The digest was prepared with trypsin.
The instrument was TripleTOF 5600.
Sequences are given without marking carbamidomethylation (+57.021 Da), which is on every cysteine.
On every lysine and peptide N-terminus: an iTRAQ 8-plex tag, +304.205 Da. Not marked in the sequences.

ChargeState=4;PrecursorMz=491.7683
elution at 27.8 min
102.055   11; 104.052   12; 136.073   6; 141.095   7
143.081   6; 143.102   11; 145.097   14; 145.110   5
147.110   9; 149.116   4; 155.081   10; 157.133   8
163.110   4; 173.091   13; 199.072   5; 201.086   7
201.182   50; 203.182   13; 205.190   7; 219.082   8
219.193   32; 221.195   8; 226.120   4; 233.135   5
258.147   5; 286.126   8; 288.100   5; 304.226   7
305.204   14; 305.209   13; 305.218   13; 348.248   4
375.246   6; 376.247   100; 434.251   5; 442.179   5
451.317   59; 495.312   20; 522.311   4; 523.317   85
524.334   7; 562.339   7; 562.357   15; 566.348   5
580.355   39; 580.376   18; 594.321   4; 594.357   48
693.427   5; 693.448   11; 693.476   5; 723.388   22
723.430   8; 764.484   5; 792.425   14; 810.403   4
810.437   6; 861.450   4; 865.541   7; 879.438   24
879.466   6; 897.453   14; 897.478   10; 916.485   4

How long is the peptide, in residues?
Residues: 13.

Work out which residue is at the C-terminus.
That is lysine (K).

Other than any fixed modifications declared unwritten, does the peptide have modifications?
Modifications to report: none.

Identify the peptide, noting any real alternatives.
AFAESSMATALEK
Reliability: 99%
Next best: -

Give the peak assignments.
mz,ion
376.247,b1
523.317,b2
451.317,y1
594.357,b3
580.355,y2
879.438,b6-18
723.388,b4
562.357,y2-18
145.097,int AT-28
897.453,b6
792.425,b5-18
173.091,int AT
104.052,immonium M
102.055,immonium E
693.448,y3
155.081,int AT-18
201.086,int AE
865.541,y5
810.437,b5
764.484,y4

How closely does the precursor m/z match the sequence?
The m/z calculates to 491.7709, so the error is -5.3 ppm.